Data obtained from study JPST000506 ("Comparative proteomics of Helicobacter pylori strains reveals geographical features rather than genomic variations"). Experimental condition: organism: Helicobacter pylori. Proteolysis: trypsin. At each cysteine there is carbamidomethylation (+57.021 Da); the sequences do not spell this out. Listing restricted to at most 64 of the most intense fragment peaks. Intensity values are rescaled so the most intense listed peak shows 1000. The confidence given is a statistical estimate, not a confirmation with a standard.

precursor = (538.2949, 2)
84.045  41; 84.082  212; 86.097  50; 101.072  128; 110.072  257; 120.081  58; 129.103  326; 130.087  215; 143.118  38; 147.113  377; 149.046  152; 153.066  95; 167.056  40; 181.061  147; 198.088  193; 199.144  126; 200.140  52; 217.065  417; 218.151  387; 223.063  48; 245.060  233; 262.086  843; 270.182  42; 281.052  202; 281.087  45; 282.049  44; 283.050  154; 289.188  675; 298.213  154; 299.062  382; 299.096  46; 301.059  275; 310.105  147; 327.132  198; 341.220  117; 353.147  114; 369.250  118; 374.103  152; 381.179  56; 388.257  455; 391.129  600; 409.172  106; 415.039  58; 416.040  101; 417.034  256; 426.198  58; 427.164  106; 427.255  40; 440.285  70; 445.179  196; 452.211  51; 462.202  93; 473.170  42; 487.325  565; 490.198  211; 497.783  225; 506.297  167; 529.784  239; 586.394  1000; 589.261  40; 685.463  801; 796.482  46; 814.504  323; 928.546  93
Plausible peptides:
1. M(ox)NEVVVVAAK	0.99
Modified residues: oxidation on M1
Elemental formula: C46H82N12O15S
Mass error: +0.9 ppm
Matched intensity: 69%
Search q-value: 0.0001
Stretches of unproven order: none
Fragment annotation: 84.045 = E-H2O immonium | 84.082 = K-NH3 immonium | 129.103 = y1-H2O | 130.087 = y1-NH3 | 147.113 = y1 | 198.088 = b2-CH4SO | 199.144 = internal VV | 200.140 = y2-H2O | 218.151 = y2 | 245.060 = b2-NH3 | 262.086 = b2 | 270.182 = internal VVA | 289.188 = y3 | 298.213 = internal VVV | 327.132 = b3-CH4SO | 341.220 = internal VVAA | 369.250 = internal VVVA | 374.103 = b3-NH3 | 388.257 = y4 | 391.129 = b3 | 426.198 = b4-CH4SO | 427.255 = internal EVVV | 462.202 = a4 | 473.170 = b4-NH3 | 487.325 = y5 | 490.198 = b4 | 506.297 = p-CH4SO^2 | 529.784 = p-NH3^2 | 586.394 = y6 | 589.261 = b5 | 685.463 = y7 | 814.504 = y8 | 928.546 = y9